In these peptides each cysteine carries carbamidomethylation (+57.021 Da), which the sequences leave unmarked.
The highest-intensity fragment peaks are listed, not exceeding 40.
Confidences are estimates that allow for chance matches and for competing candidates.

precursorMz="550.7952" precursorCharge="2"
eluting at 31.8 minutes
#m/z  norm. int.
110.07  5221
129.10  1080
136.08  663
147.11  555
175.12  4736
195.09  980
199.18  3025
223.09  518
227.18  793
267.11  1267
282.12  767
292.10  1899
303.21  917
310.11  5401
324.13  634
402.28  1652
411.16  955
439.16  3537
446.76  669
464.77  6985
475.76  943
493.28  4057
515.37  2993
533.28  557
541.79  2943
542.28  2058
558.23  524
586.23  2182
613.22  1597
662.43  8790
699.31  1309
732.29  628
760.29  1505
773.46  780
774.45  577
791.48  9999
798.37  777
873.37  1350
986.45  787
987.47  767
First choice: DGHEFIVKR, confident
Molecular formula: C49H77N15O14 | Calculated monoisotopic mass: 1099.5774 Da | Precursor error: -1.4 ppm | Share of listed intensity explained: 81% | Cleavages seen: 8 of 8 | Protein: Elongin-C (ELOC, Q15369) | Order taken from the database: none
Explained peaks: 110.07 (immonium H); 175.12 (y1+); 195.09 (internal GH); 267.11 (internal HE); 282.12 (a3+); 292.10 (b3-H2O+); 303.21 (y2+); 310.11 (b3+); 324.13 (internal GHE); 402.28 (y3+); 439.16 (b4+); 464.77 (y7++); 493.28 (y8++); 515.37 (y4+); 541.79 (prec-H2O++); 542.28 (prec-NH3++); 558.23 (a5+); 586.23 (b5+); 662.43 (y5+); 699.31 (b6+); 773.46 (y6-H2O+); 774.45 (y6-NH3+); 791.48 (y6+); 798.37 (b7+)

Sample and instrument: In terms of species, the sample is from Homo sapiens. The fragmentation method was HCD.